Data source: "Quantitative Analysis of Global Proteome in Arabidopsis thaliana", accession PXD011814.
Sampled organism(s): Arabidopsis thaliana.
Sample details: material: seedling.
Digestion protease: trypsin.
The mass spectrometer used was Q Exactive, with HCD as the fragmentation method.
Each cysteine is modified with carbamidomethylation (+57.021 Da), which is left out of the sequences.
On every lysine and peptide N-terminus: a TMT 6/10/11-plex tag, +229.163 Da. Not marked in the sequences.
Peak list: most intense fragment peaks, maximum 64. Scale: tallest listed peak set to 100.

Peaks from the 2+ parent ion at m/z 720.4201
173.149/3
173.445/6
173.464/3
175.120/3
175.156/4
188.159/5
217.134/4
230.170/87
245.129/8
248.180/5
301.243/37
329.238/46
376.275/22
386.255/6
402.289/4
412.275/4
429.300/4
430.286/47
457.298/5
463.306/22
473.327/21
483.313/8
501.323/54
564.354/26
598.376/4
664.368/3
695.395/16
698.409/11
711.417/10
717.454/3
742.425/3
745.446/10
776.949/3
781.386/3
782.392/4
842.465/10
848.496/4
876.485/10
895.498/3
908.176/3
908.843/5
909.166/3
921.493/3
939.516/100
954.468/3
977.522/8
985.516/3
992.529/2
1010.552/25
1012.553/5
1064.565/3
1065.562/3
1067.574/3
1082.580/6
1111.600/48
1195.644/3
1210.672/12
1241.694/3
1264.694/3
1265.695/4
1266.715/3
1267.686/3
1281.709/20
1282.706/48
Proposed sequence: VTAPFMTSK
Posterior probability: 99%
Close rivals: none in contention
PTMs: only the fixed ones | Chemical formula: C60[13C]8H112N12[15N]2O17S | Measured neutral mass: 1438.826 Da | Stretches of unproven order: none
What each peak is:
376.275  y1+
463.306  y2+
564.354  y3+
695.395  y4+
842.465  y5+
939.516  y6+
1010.552  y7+
1111.600  y8+
329.238  b1+
430.286  b2+
501.323  b3+
598.376  b4+
745.446  b5+
876.485  b6+
977.522  b7+
1064.565  b8+
412.275  b2-H2O+
483.313  b3-H2O+
301.243  a1+
402.289  a2+
473.327  a3+
711.417  parent-H2O++
217.134  internal PF-CO
245.129  internal PF
230.170  whole tag
1065.562  b8+ 13C